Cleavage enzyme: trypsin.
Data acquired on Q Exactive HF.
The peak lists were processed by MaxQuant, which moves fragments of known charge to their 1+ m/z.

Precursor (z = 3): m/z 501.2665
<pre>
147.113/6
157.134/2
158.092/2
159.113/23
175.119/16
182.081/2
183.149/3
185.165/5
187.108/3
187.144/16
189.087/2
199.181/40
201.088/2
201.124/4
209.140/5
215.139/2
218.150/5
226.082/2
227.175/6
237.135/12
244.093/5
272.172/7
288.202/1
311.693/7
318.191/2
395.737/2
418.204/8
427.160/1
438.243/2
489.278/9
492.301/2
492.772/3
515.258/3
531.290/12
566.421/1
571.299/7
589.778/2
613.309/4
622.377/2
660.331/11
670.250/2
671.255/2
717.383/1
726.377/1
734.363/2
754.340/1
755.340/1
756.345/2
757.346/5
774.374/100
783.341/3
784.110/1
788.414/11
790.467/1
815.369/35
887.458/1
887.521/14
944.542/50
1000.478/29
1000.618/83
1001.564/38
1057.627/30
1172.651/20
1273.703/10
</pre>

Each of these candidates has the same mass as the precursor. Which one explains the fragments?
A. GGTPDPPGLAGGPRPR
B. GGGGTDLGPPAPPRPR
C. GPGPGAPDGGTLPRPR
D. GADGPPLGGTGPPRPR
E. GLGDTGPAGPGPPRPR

Answer: B
Ion types: b and y; matched: 3 for A, 11 for B, 2 for C, 5 for D and 5 for E.

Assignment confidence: secure, 99%
Matched peaks:
944.542	y9
1057.627	y10
1172.651	y11
175.119	y1
887.521	y8
1273.703	y12
272.172	y2
311.693	y5²⁺
395.737	y7²⁺
158.092	y1-NH3
622.377	y5
790.467	y7
427.160	b6-H2O